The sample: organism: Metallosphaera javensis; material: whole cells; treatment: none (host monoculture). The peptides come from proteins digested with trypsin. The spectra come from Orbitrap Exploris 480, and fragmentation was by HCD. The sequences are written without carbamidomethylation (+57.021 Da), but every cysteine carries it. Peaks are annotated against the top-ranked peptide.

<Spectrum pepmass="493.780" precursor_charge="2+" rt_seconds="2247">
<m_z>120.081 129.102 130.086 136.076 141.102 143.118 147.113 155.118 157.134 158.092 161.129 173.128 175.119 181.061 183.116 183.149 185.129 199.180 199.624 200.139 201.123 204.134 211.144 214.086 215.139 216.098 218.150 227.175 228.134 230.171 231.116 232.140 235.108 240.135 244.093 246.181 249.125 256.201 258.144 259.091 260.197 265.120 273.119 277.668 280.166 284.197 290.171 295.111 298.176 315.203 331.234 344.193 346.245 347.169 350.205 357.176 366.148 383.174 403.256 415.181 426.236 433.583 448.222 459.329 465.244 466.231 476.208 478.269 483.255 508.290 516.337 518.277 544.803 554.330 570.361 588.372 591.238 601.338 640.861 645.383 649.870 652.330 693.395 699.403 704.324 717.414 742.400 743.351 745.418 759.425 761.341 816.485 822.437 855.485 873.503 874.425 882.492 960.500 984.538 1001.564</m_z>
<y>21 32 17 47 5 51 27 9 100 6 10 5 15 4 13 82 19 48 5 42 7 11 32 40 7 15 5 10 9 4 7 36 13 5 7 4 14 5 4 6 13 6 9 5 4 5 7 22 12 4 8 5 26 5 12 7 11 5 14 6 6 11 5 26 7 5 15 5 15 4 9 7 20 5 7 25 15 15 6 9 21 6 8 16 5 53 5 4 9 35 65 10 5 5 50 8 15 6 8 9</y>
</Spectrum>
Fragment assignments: {"147.113": "y1 +K", "290.171": "y2 +E[Methyl]", "403.256": "y3 +L", "516.337": "y4 +I", "645.383": "y5 +E", "759.425": "y6 +N", "228.134": "b2 +NL", "129.102": "y1-18", "130.086": "y1-17", "742.400": "y6-17", "855.485": "y7-17", "822.437": "b7-18", "200.139": "a2"}
Sequence: NLNEILE[Methyl]K
Estimated probability: 0.40
Alternative assignments: other (0.60)
Observed mass: 985.545 Da